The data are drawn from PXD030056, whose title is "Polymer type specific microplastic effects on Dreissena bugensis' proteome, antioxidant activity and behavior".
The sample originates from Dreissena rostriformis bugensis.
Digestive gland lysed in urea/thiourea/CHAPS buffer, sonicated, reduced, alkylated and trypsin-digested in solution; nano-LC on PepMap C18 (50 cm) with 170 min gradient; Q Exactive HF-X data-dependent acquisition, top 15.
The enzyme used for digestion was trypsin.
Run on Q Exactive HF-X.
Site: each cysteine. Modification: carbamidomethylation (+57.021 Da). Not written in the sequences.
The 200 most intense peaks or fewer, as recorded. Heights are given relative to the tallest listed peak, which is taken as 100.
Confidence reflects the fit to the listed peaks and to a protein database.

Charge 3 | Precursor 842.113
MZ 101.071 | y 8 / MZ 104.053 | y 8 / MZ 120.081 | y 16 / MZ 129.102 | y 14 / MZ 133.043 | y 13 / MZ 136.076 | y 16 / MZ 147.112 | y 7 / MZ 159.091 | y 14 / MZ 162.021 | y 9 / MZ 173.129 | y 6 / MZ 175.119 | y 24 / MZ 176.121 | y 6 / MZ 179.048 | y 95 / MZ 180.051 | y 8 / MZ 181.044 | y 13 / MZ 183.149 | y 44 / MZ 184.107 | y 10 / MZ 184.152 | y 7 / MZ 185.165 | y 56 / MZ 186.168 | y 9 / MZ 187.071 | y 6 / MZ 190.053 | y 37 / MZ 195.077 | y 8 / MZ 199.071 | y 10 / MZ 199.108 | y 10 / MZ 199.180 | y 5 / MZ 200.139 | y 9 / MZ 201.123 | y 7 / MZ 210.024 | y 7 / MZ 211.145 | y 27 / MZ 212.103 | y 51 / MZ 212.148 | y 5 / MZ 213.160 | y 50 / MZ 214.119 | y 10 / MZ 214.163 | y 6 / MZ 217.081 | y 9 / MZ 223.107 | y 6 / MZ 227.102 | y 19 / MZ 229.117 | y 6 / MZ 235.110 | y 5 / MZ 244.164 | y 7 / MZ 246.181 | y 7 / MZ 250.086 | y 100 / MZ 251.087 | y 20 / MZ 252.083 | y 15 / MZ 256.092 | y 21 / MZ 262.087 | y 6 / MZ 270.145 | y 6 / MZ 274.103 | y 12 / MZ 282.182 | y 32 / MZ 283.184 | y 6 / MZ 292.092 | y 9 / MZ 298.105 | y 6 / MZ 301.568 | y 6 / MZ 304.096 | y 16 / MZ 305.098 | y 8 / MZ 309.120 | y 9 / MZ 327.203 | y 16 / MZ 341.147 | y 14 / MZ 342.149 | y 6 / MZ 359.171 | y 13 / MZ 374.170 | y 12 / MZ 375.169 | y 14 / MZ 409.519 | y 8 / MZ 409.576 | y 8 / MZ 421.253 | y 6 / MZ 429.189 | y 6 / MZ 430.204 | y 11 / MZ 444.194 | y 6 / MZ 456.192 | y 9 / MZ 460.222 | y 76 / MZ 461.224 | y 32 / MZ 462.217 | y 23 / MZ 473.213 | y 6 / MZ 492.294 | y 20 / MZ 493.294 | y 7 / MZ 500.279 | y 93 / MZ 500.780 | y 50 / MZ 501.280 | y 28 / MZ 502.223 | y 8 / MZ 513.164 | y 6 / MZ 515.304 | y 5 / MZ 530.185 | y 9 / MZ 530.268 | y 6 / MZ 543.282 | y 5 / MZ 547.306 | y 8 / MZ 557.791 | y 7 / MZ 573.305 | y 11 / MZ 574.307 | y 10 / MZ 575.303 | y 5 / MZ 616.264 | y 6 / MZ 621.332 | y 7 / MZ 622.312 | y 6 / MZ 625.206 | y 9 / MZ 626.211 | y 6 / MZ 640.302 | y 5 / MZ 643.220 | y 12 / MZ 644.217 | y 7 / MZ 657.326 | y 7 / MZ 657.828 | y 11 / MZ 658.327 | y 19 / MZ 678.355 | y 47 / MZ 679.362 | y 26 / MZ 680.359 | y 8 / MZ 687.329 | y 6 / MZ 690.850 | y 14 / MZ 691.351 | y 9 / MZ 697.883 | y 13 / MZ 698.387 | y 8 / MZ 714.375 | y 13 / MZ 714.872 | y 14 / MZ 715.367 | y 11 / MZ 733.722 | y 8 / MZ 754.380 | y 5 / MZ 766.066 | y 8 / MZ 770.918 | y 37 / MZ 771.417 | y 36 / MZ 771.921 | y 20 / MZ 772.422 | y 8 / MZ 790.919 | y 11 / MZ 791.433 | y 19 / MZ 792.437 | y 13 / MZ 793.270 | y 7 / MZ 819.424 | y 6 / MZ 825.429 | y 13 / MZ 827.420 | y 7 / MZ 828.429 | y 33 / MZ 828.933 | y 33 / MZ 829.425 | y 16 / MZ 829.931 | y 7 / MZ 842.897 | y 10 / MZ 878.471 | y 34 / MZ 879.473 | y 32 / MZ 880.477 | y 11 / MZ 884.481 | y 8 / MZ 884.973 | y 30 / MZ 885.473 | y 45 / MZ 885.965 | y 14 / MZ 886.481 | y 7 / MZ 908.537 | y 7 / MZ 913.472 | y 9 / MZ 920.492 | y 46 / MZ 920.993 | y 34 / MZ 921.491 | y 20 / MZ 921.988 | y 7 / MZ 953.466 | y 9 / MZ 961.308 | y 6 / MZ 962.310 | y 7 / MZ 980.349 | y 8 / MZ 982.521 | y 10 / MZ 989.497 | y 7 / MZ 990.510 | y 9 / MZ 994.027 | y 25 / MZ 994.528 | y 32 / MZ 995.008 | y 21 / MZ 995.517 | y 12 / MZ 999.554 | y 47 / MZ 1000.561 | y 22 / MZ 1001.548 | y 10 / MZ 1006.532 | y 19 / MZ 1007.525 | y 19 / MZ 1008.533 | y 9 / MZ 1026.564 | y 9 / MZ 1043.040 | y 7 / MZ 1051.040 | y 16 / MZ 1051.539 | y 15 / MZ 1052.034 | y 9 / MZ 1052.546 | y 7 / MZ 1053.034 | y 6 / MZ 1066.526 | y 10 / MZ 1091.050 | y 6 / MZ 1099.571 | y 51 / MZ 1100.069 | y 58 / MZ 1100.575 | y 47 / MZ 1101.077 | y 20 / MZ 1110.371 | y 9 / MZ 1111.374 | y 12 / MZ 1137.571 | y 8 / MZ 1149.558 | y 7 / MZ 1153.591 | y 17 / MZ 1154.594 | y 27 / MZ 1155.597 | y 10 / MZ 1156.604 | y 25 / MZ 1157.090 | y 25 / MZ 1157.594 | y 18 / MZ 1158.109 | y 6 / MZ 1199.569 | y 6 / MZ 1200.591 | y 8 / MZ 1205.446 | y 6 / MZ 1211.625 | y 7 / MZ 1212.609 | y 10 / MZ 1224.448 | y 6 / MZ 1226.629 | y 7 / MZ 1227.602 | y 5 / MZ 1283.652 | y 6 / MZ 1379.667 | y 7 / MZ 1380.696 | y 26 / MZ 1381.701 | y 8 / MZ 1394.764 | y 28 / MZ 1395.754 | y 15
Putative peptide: LVNPNFAIDLIAEDPVVVCNRR
Estimated probability: 99%
Modifications: only the fixed ones | Chemical formula: C111H182N32O33S | Calculated mass: 2523.3268 Da | Cleavages seen: 14 of 21 | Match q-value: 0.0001 | Observed mass: 2523.317 Da
Annotated peaks:
500.279  y8^2+
1100.069  y19^2+ isotope
185.165  a2
1099.571  y19^2+
500.780  y8^2+ isotope
213.160  b2
999.554  y8
1100.575  y19^2+ 2nd isotope
920.492  y16^2+
885.473  y7-NH3
770.918  y13^2+
771.417  y13^2+ isotope
920.993  y16^2+ isotope
828.429  y14^2+
828.933  y14^2+ isotope
994.528  y17^2+ isotope
884.973  y15^2+
501.280  y8^2+ 2nd isotope
1156.604  y20^2+
994.027  y17^2+
175.119  y1
1000.561  y8 isotope
1101.077  y19^2+ 3rd isotope
771.921  y13^2+ 2nd isotope
921.491  y16^2+ 2nd isotope
1051.040  y18^2+
327.203  b3
120.081  imm F
1051.539  y18^2+ isotope
714.872  y12^2+ isotope
714.375  y12^2+
133.043  imm C(cam)
359.171  internal-PNF
657.828  y11^2+
982.521  y8-NH3
1052.034  y18^2+ 2nd isotope
186.168  a2 isotope
772.422  y13^2+ 3rd isotope
886.481  y7-NH3 isotope
921.988  y16^2+ 3rd isotope
557.791  y9^2+
214.163  b2 isotope
1091.050  y19-NH3^2+
176.121  y1 isotope
687.329  y5-NH3
473.213  internal-NPNF
622.312  y10^2+
819.424  y14-H2O^2+